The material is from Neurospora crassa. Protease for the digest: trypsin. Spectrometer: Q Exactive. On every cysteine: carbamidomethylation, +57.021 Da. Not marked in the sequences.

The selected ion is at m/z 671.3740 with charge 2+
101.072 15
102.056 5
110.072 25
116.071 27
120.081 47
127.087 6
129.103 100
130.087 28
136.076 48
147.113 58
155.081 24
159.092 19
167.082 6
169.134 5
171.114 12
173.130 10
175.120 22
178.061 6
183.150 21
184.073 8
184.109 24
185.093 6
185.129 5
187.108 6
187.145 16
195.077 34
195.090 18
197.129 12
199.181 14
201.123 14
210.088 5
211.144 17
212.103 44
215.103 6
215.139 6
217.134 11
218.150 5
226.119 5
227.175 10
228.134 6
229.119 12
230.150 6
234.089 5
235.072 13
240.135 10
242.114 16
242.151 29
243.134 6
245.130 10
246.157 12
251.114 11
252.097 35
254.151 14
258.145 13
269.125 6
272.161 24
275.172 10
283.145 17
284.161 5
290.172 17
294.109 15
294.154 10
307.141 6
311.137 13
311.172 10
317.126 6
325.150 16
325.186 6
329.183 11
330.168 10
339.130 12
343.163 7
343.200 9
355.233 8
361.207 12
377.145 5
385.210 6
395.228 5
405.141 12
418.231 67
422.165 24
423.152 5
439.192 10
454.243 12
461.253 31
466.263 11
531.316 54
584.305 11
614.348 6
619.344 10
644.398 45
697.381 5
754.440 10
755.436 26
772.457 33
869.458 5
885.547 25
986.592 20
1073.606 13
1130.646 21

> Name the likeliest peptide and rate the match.
NPGSTIQILGAE[+14.0157]K, 0.90

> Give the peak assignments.
101.072 immonium Q, 129.103 y1-H2O, 130.087 y1-NH3, 147.113 y1, 184.109 a2, 195.077 b2-NH3, 212.103 b2, 242.114 internal-PGS, 242.151 internal-LGA, 251.114 b3-H2O, 252.097 b3-NH3, 269.125 b3, 272.161 y2-H2O, 290.172 y2, 339.130 b4-NH3, 343.163 internal-PGST, 343.200 y3-H2O, 355.233 internal-IQI, 361.207 y3, 385.210 internal-LGAE[+14.0157], 418.231 y4, 439.192 b5-H2O, 531.316 y5, 584.305 internal-PGSTIQ, 614.348 y12^2, 644.398 y6, 754.440 y7-H2O, 755.436 y7-NH3, 772.457 y7, 885.547 y8, 986.592 y9, 1130.646 y11

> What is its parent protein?
Nucleolar protein 58 (nop-58, Q8X066), residues 314 to 326.